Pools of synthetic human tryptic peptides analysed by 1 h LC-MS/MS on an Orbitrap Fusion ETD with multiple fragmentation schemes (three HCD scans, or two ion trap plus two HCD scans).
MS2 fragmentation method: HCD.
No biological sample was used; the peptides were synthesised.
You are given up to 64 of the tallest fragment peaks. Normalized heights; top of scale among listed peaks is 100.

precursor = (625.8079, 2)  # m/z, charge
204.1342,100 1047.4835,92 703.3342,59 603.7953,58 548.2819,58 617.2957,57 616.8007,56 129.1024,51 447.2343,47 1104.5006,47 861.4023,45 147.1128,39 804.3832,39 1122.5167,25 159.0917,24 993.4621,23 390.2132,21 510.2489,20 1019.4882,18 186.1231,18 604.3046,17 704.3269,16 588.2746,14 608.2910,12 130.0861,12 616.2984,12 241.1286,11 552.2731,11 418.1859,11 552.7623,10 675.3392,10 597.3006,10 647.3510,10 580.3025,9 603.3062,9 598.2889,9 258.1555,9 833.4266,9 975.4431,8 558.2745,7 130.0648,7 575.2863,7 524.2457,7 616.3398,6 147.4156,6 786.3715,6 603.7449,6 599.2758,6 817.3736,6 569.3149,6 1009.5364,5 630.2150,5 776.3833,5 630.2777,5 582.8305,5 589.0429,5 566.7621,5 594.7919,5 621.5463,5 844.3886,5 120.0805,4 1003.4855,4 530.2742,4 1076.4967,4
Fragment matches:
mz,ion
147.11,y1+ +K
204.13,y2+ +G
390.21,y3+ +W
447.23,y4+ +G
548.28,y5+ +T
647.35,y6+ +V
833.43,y7+ +W
993.46,y8+ +C[+57.0215]
575.29,y9++ +R
258.16,b2+ +TR
418.19,b3+ +C[+57.0215]
703.33,b5+ +WV
804.38,b6+ +T
861.40,b7+ +G
1047.48,b8+ +W
524.25,b8++
1104.50,b9+ +G
129.10,y1-H2O+
130.09,y1-NH3+
186.12,y2-H2O+
530.27,y5-H2O+
975.44,y8-H2O+
241.13,b2-NH3+
786.37,b6-H2O+
675.34,a5+
776.38,a6+
1019.49,a8+
616.80,precursor-H2O++
617.30,precursor-NH3++
159.09,immonium W
Sequences that fit:
1. TRC[+57.0215]WVTGWGK (0.99)
PTMs: carbamidomethylation on C3
Chemical formula: C56H83N17O14S
Precursor error: -1.1 ppm
Share of listed intensity explained: 73%
Stretches of unproven order: none